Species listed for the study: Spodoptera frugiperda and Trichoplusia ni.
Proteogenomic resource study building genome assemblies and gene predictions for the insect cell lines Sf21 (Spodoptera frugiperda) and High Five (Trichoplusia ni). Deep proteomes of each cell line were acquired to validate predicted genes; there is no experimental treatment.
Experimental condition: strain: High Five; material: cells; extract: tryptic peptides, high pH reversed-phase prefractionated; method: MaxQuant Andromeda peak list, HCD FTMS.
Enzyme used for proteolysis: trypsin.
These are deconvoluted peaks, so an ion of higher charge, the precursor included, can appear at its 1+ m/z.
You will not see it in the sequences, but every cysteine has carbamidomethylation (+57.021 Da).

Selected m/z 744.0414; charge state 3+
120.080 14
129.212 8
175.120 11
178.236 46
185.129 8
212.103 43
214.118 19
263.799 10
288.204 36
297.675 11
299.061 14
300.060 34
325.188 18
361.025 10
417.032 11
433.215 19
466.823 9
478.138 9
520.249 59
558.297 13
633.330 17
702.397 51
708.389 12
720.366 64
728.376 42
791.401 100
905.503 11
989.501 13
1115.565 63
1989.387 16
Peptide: VNIAWESESVPNIASISGGSGR
Assignment confidence: 0.90
Modifications: none
Elemental formula: C95H152N28O34
Error: -0.1 ppm
Intensity explained: 55%
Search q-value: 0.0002
Taxon: Trichoplusia ni
Measured neutral mass: 2229.102 Da
Order not fixed by the main ion series: V1-N2, I3-V10, P11-I13, G18-G21
Fragment ions: 175.120 -> y1 | 433.215 -> y5 | 520.249 -> y6 | 633.330 -> y7 | 720.366 -> y8 | 791.401 -> y9 | 1115.565 -> y12 | 558.297 -> y12 2+ | 214.118 -> b2 | 185.129 -> int. IA | 212.103 -> int. PN | 325.188 -> int. PNI